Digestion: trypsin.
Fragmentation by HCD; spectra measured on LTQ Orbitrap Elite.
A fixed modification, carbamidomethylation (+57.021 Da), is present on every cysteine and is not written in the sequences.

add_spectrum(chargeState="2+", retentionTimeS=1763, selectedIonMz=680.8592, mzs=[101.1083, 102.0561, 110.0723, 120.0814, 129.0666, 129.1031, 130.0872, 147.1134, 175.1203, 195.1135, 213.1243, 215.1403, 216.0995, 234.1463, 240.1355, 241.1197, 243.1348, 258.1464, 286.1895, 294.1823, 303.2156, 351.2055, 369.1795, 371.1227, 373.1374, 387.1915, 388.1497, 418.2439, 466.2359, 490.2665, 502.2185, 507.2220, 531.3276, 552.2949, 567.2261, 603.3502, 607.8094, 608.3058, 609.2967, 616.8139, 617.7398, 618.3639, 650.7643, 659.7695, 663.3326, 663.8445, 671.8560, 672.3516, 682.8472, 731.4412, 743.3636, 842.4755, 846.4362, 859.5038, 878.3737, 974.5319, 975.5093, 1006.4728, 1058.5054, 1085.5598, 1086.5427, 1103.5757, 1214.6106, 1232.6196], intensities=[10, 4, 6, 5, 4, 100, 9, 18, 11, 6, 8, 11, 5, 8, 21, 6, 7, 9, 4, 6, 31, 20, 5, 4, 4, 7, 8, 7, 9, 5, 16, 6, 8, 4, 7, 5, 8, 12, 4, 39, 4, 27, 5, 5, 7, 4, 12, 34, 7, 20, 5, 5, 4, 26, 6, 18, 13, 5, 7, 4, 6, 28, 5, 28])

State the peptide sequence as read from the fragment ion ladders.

At charge 2+, a precursor m/z of 680.8592 gives a neutral mass of 1359.704 Da.

Here is the y series, read from the C-terminus and starting from water plus a proton (19.018):
y1 147.1134: +128.0956 = K
y2 303.2156: +156.1022 = R
y3 418.2439: +115.0283 = D
y4 531.3276: +113.0837 = L/I
y5 618.3639: +87.0363 = S
y6 731.4412: +113.0773 = L/I
y7 859.5038: +128.0626 = Q
y8 974.5319: +115.0281 = D
y9 1103.5757: +129.0438 = E
y10 1232.6196: +129.0439 = E
Remainder from the last y ion to MH+: 128.09 = K

b fragments, read from the N-terminus, starting with one proton (1.007):
b2 258.1464: +257.1391 = a gap, perhaps E + K, or R + T
b3 387.1915: +129.0451 = E
b4 502.2185: +115.0270 = D
b6 743.3636: +241.1451 = a gap, perhaps L/I + Q
b? 1058.5054: +315.1418 = a gap, perhaps E + W
b? 1214.6106: +156.1052 = R
Delta (MH+ - H2O - last b): 128.09 = K

Spectrum assigned to KEEDQLSIDRK (calc. 1359.699 Da). Telling L from I takes more than these masses.

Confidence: confident, 99%
Annotated peaks: 101.1083 = a1; 102.0561 = imm E; 129.1031 = y1-H2O; 130.0872 = y1-NH3; 147.1134 = y1; 240.1355 = b2-H2O; 241.1197 = b2-NH3; 258.1464 = b2; 286.1895 = y2-NH3; 303.2156 = y2; 369.1795 = b3-H2O; 373.1374 = EDQ internal; 387.1915 = b3; 418.2439 = y3; 502.2185 = b4; 531.3276 = y4; 552.2949 = y9++; 607.8094 = b10++; 608.3058 = y10-NH3++; 616.8139 = y10++; 618.3639 = y5; 671.8560 = prec-H2O++; 672.3516 = prec-NH3++; 731.4412 = y6; 743.3636 = b6; 842.4755 = y7-NH3; 859.5038 = y7; 974.5319 = y8; 1058.5054 = b9; 1085.5598 = y9-H2O; 1086.5427 = y9-NH3; 1103.5757 = y9; 1214.6106 = b10; 1232.6196 = y10